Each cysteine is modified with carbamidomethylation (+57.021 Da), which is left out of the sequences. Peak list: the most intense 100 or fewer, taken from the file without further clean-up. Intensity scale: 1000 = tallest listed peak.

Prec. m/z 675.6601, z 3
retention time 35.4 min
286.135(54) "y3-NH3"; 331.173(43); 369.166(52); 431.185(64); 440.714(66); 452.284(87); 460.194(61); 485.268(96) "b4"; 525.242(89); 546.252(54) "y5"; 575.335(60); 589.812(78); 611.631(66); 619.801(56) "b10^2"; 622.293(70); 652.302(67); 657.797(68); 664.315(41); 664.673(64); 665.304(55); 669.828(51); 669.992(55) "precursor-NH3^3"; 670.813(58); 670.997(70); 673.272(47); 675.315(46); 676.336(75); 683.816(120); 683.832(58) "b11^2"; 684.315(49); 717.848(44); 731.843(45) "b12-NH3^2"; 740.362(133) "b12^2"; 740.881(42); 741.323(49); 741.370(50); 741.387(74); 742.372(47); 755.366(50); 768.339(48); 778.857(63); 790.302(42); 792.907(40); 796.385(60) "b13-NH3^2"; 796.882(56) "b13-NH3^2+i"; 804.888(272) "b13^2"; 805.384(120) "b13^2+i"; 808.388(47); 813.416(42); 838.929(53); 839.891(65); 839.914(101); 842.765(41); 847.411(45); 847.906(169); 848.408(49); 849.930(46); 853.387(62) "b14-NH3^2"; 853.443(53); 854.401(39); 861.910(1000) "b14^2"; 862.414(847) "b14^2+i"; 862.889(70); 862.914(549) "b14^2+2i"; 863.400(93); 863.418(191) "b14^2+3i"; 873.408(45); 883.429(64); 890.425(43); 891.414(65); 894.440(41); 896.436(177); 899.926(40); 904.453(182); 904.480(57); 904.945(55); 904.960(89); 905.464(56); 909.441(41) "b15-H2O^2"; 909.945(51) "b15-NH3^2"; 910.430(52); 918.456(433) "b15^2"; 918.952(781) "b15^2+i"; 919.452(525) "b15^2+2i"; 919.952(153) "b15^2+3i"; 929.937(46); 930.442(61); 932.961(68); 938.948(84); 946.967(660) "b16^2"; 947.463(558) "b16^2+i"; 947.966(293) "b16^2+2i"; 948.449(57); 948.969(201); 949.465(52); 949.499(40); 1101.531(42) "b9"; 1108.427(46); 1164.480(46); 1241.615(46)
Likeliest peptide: KINESTQNWHQLENIGN [0.99]
Formula: C86H133N27O30; Calculated mass: 2023.9712 Da; Error: -6.3 ppm; Share of listed intensity explained: 61%; Cleavages seen: 9 of 16; Source protein: Calponin-1 (CNN1, P51911); Organism: Homo sapiens

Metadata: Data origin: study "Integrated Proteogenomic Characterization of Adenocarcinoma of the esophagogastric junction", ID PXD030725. Sample species: Homo sapiens. Conditions of this sample: material: esophagogastric junction tissue. Peptides were generated by digestion with trypsin. Mass spectrometer: autoflex.